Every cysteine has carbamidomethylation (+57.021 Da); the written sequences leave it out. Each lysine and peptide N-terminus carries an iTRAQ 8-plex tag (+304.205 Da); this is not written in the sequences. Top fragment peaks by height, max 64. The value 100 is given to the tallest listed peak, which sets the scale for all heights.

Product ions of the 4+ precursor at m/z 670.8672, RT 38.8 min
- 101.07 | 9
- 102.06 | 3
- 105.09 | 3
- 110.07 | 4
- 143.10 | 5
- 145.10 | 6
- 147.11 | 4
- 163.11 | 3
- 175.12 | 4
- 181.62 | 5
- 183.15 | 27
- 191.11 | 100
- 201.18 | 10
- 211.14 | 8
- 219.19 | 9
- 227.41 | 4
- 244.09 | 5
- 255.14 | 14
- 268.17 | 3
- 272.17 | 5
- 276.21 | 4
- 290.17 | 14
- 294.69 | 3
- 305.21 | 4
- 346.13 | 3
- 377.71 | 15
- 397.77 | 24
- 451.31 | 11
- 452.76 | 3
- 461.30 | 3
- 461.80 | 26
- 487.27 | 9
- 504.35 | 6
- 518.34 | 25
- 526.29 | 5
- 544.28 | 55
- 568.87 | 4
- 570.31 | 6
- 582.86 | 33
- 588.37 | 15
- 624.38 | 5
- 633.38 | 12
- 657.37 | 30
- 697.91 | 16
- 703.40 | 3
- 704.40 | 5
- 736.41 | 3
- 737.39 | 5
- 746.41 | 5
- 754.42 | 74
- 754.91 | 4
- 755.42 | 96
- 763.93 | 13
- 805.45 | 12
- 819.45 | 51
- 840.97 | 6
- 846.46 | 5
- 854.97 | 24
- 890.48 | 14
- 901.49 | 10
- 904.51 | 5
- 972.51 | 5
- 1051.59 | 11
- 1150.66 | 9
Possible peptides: no peptide assigned

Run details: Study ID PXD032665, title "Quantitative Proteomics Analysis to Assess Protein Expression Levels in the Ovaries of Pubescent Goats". In terms of species, the sample is from Capra hircus. The sample: strain: Anhui white goat; material: ovary; itraq mix: prepubertal and pubertal ovaries. The enzyme used for digestion was trypsin. Acquisition was done on Q Exactive HF.